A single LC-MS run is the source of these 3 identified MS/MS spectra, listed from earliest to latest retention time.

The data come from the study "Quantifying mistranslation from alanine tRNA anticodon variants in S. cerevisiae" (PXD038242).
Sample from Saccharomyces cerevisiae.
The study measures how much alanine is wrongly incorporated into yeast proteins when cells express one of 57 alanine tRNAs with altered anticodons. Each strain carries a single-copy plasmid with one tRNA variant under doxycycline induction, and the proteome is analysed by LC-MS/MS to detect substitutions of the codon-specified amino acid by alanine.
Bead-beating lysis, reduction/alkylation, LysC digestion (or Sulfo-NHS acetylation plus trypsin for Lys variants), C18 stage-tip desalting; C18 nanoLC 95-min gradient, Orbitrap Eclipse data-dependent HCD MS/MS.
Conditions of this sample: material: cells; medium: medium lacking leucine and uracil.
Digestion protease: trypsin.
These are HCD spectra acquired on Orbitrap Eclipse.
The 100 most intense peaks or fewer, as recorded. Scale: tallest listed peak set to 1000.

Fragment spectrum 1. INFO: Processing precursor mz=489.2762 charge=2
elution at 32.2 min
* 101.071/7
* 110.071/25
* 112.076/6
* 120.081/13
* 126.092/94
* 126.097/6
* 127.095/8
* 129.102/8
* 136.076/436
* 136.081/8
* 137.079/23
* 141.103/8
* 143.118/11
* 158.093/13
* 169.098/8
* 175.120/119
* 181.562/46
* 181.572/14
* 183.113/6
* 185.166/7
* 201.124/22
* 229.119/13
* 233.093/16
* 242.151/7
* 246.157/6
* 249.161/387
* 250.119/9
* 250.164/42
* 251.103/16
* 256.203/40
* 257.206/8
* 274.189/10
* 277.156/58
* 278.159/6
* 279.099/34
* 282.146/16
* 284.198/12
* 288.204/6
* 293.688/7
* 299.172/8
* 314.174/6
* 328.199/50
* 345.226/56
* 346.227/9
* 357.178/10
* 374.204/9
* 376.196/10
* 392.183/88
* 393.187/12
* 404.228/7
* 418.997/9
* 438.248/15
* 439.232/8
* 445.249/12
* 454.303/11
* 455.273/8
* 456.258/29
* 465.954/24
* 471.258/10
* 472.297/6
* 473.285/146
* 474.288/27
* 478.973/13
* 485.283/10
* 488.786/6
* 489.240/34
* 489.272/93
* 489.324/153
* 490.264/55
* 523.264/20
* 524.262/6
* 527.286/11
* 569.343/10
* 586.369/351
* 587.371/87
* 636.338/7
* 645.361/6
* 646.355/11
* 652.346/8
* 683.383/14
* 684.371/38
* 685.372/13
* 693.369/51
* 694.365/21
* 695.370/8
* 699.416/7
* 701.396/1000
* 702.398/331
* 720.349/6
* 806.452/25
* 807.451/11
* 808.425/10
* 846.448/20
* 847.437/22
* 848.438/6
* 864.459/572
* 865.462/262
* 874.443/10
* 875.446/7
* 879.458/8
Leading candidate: IYDLQK(+42.01)R
Certainty: very high, 98%
Next best: none
Explained peaks: 175.120 -> y1, 345.226 -> y2, 473.285 -> y3, 586.369 -> y4, 293.688 -> y4++, 701.396 -> y5, 864.459 -> y6, 277.156 -> b2, 392.183 -> b3, 158.093 -> y1-NH3, 328.199 -> y2-NH3, 455.273 -> y3-H2O, 456.258 -> y3-NH3, 569.343 -> y4-NH3, 683.383 -> y5-H2O, 684.371 -> y5-NH3, 846.448 -> y6-H2O, 847.437 -> y6-NH3, 249.161 -> a2, 489.272 -> prec++, 201.124 -> DL-CO internal, 229.119 -> DL internal, 242.151 -> LQ internal, 251.103 -> YD-CO internal, 279.099 -> YD internal, 299.172 -> QK(+42.01) internal, 357.178 -> DLQ internal, 527.286 -> DLQK(+42.01) internal, 101.071 -> imm. Q, 126.092 -> imm. K(ac)-NH3, 136.076 -> imm. Y, 143.118 -> imm. K(ac), 127.095 -> imm. K(ac)-NH3 iso1, 137.079 -> imm. Y iso1, 250.164 -> a2 iso1, 278.159 -> b2 iso1, 346.227 -> y2 iso1, 393.187 -> b3 iso1, 474.288 -> y3 iso1, 587.371 -> y4 iso1, 685.372 -> y5-NH3 iso1, 702.398 -> y5 iso1, 848.438 -> y6-NH3 iso1, 865.462 -> y6 iso1

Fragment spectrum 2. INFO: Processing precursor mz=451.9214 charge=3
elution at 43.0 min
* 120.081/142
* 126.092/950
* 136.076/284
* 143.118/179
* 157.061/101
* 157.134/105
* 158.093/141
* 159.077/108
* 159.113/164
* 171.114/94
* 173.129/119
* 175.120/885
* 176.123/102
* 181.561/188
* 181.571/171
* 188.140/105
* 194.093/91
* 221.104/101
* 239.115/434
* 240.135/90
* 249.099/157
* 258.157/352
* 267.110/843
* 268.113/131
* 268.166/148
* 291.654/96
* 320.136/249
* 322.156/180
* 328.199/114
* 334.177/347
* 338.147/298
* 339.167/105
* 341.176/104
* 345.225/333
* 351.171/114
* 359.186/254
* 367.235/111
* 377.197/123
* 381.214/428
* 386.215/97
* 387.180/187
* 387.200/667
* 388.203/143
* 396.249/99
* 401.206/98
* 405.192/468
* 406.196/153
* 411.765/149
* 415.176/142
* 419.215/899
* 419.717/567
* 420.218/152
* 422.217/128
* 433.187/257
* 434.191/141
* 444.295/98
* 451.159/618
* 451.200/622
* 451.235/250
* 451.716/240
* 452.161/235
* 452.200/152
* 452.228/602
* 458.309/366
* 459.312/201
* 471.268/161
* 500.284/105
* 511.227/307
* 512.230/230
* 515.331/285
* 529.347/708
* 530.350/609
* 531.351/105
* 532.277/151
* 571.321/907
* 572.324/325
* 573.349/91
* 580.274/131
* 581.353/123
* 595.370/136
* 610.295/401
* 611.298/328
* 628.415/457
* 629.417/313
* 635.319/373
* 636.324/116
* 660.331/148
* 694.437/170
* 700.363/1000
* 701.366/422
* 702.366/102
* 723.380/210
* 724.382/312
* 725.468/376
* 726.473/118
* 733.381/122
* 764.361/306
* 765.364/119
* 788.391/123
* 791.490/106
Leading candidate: SDSAVSIVHLK(+42.01)R
Certainty: high, 90%
Next best: none
Explained peaks: 175.120 -> y1, 345.225 -> y2, 458.309 -> y3, 595.370 -> y4, 694.437 -> y5, 158.093 -> y1-NH3, 328.199 -> y2-NH3, 126.092 -> imm. K(ac)-NH3, 143.118 -> imm. K(ac), 176.123 -> y1 iso1, 459.312 -> y3 iso1

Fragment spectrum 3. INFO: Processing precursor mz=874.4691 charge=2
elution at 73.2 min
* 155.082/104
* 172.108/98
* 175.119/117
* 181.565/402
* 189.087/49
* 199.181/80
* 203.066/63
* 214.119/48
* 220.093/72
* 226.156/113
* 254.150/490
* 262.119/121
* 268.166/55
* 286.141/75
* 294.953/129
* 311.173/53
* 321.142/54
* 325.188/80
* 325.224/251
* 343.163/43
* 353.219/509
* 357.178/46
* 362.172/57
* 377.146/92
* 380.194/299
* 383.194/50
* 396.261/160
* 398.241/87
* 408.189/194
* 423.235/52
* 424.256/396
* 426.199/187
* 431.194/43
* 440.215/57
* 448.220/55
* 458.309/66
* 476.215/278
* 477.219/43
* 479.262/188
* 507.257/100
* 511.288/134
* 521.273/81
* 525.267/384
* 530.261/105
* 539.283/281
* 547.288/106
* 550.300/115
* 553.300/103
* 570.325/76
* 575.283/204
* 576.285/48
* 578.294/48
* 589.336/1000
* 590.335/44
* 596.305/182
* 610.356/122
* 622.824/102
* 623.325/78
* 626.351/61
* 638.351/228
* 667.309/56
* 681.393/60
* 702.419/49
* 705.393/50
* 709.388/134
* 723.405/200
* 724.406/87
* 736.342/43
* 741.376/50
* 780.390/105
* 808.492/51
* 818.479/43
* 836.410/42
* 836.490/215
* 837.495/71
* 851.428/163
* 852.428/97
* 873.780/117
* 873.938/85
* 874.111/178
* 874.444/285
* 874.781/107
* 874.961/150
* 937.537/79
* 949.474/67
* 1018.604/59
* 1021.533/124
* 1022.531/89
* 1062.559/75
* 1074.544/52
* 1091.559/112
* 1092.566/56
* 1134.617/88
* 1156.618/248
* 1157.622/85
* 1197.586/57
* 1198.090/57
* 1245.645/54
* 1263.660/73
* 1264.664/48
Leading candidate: ENKLEIK(+42.01)AIEDTFR
Certainty: high, 85%
Next best: none
Explained peaks: 175.119 -> y1, 423.235 -> y3, 667.309 -> y5, 780.390 -> y6, 851.428 -> y7, 1021.533 -> y8, 1134.617 -> y9, 1263.660 -> y10, 1245.645 -> y10-H2O, 596.305 -> b5-H2O, 709.388 -> b6-H2O, 852.428 -> y7 iso1, 1022.531 -> y8 iso1, 1264.664 -> y10 iso1